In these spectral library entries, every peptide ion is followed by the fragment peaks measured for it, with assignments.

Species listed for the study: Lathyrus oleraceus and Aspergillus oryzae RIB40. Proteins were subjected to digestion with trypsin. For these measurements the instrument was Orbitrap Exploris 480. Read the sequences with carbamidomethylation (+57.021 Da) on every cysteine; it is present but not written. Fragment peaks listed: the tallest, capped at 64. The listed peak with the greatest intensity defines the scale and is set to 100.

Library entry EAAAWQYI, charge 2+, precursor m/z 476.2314
121.065, 1
129.066, 4
130.065, 11
130.086, 1
132.102, 36 y1
136.076, 100 imm Y
143.081, 2 int AA
155.082, 6
159.075, 1
159.092, 27 imm W
161.092, 1
170.061, 2
173.092, 6 a2
183.077, 7 b2-H2O
187.087, 3
201.086, 4 b2
204.113, 4
225.102, 2
226.118, 5
230.128, 3 int AW-CO
242.121, 2
247.107, 3
249.160, 4
254.113, 9 b3-H2O
256.117, 5
258.125, 9 int AW
264.134, 2
265.123, 2
272.124, 9 b3
275.150, 1
278.138, 2
287.151, 2 int WQ-CO
295.165, 21 y2
297.156, 8
297.637, 2
298.116, 7
306.148, 2
315.144, 15 int WQ
325.151, 12 b4-H2O
329.157, 3
343.162, 12 b4
383.157, 3
386.182, 6 int AWQ
387.175, 2
400.192, 2
405.213, 3 y3-H2O
433.185, 3
454.193, 2
457.218, 2 int AAWQ
458.209, 2
461.200, 2
483.235, 3
484.223, 3
501.244, 4 a5
511.229, 11 b5-H2O
528.251, 3
529.241, 7 b5
546.266, 2
575.255, 2
586.262, 2
612.280, 2
640.280, 2
657.301, 5 b6
802.346, 1 b7-H2O
Match probability: 0.99

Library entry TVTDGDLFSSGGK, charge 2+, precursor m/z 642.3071
120.081, 3 imm F
120.391, 2
122.730, 2
127.087, 2
128.108, 3
129.103, 9 y1-H2O
147.113, 4 y1
147.636, 2
155.082, 3
159.093, 3
159.282, 2
173.129, 100 a2
189.087, 3 int TD-CO
201.123, 33 b2
217.083, 5 int TD
228.135, 2
256.165, 3
261.156, 5 y3
294.001, 2
348.188, 6 y4
371.122, 3
389.131, 3 int TDGD
417.201, 2 b4
435.219, 12 y5
466.216, 2
515.240, 3
542.248, 2 y11^2
568.274, 7
582.287, 16 y6
624.243, 2
633.311, 4 precursor-H2O^2
681.367, 4
695.377, 12 y7
768.393, 8
810.400, 5 y8
867.419, 17 y9
915.428, 5
965.461, 4
982.445, 14 y10
1029.477, 7
1065.494, 4 y11-H2O
1083.497, 63 y11
1129.585, 4
1142.559, 2
Match probability: 0.99

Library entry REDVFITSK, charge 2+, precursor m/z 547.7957
120.081, 26 imm F
126.055, 16
129.102, 64 y1-H2O
129.110, 6
130.050, 41
130.087, 28 y1-NH3
136.076, 54
143.082, 10
147.113, 56 y1
148.061, 86
159.091, 11
167.094, 9
187.109, 10
199.108, 23
200.139, 13
203.103, 17
204.088, 16
213.125, 11
216.135, 23 y2-H2O
227.103, 28
229.117, 9
231.099, 10
234.144, 50 y2
241.083, 14
251.068, 22
256.127, 15
259.093, 29
266.114, 33
266.149, 10
284.124, 100
296.617, 9
302.134, 21
312.294, 9
328.187, 10
335.193, 27 y3
356.147, 14
361.199, 9
362.202, 16
367.602, 9
387.001, 11
397.208, 25
401.179, 16 b3
448.273, 9 y4
464.209, 8
500.248, 30 b4
502.231, 10
514.235, 18
519.750, 10
520.227, 9
538.789, 15 precursor-H2O^2
539.785, 11
647.316, 73 b5
732.408, 28 a6
760.397, 43 b6
785.089, 9
833.443, 11
843.431, 13 b7-H2O
861.449, 25 b7
886.439, 18
908.322, 10
948.491, 21 b8
1039.453, 12
Match probability: 0.99